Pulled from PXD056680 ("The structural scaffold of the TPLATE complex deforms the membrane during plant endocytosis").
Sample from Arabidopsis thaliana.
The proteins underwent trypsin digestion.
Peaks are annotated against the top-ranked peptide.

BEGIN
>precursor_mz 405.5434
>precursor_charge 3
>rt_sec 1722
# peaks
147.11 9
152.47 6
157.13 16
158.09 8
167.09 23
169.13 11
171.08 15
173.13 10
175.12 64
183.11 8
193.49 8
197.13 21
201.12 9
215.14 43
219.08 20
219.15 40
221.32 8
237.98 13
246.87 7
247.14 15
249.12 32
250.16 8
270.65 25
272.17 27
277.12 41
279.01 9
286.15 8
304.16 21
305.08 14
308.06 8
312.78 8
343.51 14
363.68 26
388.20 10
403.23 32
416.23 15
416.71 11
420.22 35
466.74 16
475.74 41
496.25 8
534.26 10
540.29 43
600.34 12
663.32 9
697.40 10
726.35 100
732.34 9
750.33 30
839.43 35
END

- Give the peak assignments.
  175.12 y1 +R | 304.16 y2 +E | 403.23 y3 +V | 540.29 y4 +H | 270.65 y4^2 | 726.35 y6 +GE | 363.68 y6^2 | 839.43 y7 +I | 420.22 y7^2 | 247.14 b2 +VF | 158.09 y1-NH3 | 286.15 y2-H2O | 475.74 y8-H2O^2 | 219.15 a2 | 249.12 internal FE-CO | 277.12 internal FE

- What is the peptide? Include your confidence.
  VFEIGEHVER (high)

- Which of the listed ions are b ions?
  b2.